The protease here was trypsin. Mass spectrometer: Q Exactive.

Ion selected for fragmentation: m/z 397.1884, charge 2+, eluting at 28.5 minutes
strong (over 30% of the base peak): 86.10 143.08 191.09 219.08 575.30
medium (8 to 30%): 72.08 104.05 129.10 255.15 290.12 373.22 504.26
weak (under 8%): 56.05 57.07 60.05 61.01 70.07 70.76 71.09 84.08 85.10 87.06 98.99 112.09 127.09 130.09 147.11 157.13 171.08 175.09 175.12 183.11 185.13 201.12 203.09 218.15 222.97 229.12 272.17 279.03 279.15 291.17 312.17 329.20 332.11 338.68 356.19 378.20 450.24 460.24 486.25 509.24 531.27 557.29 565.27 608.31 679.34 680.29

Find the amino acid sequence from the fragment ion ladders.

The uncharged mass of the precursor at m/z 397.1884 (2+) is 792.362 Da.

y series, C-terminal end first, starting from the mass of water plus a proton (19.018):
y1 175.12: +156.10 = R
y2 272.17: +97.05 = P
y3 373.22: +101.05 = T
y4 504.26: +131.04 = M
y5 575.30: +71.04 = A
Delta mass, final y ion to intact peptide (MH+): 218.07 = a gap (could be A + M(+15.99), or M + S, in either order)

Series: b; read from: N-terminus; start: a proton (1.007):
b2 219.08: +218.07 = a gap (could be A + M(+15.99), or M + S, in either order)
b3 290.12: +71.04 = A

These steps get as far as [218.07]AMTPR, leaving the gaps open.

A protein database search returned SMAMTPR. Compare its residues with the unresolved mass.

218.07 = SM (calculated 218.073)
Calculated mass 792.362 Da; observed 792.362 Da.

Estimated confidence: confident
Fragment annotation: 60.05: a(1), 70.07: Imm-P, 104.05: Imm-M, 112.09: Imm-R-17, 175.09: int. MA-28, 175.12: y(1), 191.09: a(2), 203.09: int. MA, 219.08: b(2), 255.15: y(2)-17, 272.17: y(2), 279.15: y(5)-18^2+, 290.12: b(3), 356.19: y(3)-17, 373.22: y(3), 486.25: y(4)-18, 504.26: y(4), 557.29: y(5)-18, 575.30: y(5)